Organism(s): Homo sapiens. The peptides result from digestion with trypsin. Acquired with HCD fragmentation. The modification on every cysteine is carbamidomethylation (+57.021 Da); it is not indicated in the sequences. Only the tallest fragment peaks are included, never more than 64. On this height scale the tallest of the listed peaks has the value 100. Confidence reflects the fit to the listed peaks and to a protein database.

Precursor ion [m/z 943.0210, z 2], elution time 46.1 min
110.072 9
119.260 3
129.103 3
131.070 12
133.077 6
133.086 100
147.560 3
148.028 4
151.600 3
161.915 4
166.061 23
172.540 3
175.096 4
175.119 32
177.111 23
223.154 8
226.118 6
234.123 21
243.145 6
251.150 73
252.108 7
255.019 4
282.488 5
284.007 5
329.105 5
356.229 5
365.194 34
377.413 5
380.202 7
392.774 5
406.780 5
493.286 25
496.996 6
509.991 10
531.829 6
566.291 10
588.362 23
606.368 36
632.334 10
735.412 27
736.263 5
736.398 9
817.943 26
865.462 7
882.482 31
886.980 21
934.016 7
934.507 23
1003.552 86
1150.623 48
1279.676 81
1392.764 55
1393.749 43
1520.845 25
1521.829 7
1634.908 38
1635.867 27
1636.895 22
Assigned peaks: 175.119: y1 | 566.291: y4 | 1003.552: y8 | 1150.623: y9 | 1279.676: y10 | 1392.764: y11 | 1520.845: y12 | 1634.908: y13 | 817.943: y13(2+) | 251.150: b2 | 365.194: b3 | 493.286: b4 | 606.368: b5 | 735.412: b6 | 882.482: b7 | 588.362: b5-H2O | 865.462: b7-NH3 | 223.154: a2 | 934.016: precursor-H2O(2+) | 934.507: precursor-NH3(2+) | 226.118: internal PQ | 243.145: internal NK | 252.108: internal HN | 356.229: internal NKL | 380.202: internal HNK | 110.072: imm. H
Proposed sequence: IHNKLEFPQVLYLDR - very high
Mods: none; Monoisotopic mass: 1884.0258 Da; Precursor error: +0.9 ppm; Cleavages seen: 8 of 14; Source protein: Ubiquitin carboxyl-terminal hydrolase 25 (USP25, Q9UHP3); Species: Homo sapiens